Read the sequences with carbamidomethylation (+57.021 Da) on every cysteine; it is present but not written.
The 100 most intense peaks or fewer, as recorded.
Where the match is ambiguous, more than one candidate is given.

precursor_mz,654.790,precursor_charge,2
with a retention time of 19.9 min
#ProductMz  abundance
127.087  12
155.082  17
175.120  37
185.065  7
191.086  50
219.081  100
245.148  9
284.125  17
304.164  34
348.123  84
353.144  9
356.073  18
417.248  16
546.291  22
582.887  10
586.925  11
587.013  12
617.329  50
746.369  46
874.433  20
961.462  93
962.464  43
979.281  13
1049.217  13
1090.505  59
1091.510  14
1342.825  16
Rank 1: M[+15.9949]AESQEAELER (0.99)
Calculated mass: 1307.5663 Da
Protein: A-kinase anchor protein 9 (AKAP9, Q99996)
Position in protein: 614-624
Species: Homo sapiens
Precursor neutral mass: 1307.565 Da
Residues the ladder does not order: M1-A2
Peaks accounted for:
155.082	b2-CH4SO
175.120	y1
191.086	a2
219.081	b2
284.125	b3-CH4SO
304.164	y2
348.123	b3
417.248	y3
546.291	y4
617.329	y5
746.369	y6
874.433	y7
961.462	y8
962.464	y8 M+1
1090.505	y9
1091.510	y9 M+1

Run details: The sample comes from Homo sapiens. The protease here was trypsin. Dissociation method: HCD.